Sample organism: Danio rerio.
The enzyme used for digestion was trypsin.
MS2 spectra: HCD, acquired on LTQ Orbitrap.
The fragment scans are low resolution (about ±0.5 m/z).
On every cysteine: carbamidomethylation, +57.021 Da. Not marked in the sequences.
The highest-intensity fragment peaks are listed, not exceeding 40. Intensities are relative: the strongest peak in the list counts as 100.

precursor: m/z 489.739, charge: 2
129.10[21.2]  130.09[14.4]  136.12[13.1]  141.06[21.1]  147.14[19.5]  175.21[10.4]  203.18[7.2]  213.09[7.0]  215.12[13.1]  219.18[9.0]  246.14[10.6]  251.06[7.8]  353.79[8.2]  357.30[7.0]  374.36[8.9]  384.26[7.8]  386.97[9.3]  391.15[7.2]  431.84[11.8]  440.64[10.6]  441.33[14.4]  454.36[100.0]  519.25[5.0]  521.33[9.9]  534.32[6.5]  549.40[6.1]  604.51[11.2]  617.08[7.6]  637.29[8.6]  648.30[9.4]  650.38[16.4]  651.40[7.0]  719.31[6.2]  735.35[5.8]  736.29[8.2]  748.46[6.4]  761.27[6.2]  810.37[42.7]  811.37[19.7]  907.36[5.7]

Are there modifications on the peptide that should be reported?
Modifications to report: none.

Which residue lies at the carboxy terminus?
It is lysine (K).

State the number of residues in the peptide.
Number of residues: 8.

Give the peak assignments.
y1 +K (147.14), y3 +NL (374.36), y4 +F (521.33), y5 +E (650.38), y6 +C (810.37), y7 +P (907.36), y7^2 (454.36), b6 (719.31), y1-H2O (129.10), y3-NH3 (357.30), a2 (141.06), y5 isotope (651.40), y6 isotope (811.37)

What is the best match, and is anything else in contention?
* APCEFNLK - 99%

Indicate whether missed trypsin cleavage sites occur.
Count: 0.

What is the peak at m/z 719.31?
m/z 719.31 represents b6, namely the first 6 residues (APCEFN), charge 1+.

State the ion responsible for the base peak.
The ion y7^2 gives the peak at m/z 454.36; it corresponds to the last 7 residues (PCEFNLK), charge 2+.